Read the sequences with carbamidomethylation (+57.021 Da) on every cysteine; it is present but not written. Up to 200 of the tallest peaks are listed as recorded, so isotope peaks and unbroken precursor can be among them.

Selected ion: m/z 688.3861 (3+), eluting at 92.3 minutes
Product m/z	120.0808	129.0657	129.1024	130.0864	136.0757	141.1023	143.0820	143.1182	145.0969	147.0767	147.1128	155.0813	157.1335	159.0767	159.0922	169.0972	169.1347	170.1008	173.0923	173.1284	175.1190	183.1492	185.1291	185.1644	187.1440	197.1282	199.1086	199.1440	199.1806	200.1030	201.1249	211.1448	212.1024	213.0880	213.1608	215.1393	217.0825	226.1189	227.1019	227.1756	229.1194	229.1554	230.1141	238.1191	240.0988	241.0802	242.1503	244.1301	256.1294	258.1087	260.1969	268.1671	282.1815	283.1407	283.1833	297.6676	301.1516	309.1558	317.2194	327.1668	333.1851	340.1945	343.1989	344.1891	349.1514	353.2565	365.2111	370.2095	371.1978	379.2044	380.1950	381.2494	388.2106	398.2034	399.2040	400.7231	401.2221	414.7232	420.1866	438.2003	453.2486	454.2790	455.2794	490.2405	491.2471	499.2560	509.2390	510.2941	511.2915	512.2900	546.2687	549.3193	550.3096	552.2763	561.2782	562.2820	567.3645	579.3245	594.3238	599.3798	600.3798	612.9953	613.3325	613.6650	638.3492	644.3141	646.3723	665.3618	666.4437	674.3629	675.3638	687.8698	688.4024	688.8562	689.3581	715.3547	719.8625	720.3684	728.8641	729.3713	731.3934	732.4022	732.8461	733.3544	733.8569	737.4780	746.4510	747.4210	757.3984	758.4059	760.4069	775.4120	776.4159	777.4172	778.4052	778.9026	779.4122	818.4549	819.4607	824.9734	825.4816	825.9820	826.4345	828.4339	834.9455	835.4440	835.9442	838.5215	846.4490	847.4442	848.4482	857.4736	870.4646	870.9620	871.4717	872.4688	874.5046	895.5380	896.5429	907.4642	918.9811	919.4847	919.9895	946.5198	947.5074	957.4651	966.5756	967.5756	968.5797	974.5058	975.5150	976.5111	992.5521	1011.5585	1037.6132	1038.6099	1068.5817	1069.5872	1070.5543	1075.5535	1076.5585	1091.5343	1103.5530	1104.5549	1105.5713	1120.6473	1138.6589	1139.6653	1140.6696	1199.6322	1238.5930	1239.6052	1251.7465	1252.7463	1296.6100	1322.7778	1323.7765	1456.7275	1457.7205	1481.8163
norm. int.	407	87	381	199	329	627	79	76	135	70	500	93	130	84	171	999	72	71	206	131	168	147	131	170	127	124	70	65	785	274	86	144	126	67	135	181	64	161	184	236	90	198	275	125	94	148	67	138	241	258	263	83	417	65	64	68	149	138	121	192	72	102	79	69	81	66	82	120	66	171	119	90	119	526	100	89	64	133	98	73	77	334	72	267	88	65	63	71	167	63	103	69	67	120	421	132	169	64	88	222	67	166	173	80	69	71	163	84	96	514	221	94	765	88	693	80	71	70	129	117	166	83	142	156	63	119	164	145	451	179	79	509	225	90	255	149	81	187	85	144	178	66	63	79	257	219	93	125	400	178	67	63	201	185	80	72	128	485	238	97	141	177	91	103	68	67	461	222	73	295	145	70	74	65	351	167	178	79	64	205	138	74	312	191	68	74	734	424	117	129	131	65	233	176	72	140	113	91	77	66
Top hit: unidentified
Precursor neutral mass: 2062.136 Da

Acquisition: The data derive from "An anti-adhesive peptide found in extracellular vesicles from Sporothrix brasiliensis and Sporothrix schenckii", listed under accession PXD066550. This one is from Sporothrix sp. The sample was digested using trypsin. For these measurements the instrument was Orbitrap Exploris 480 and fragmentation was done by HCD.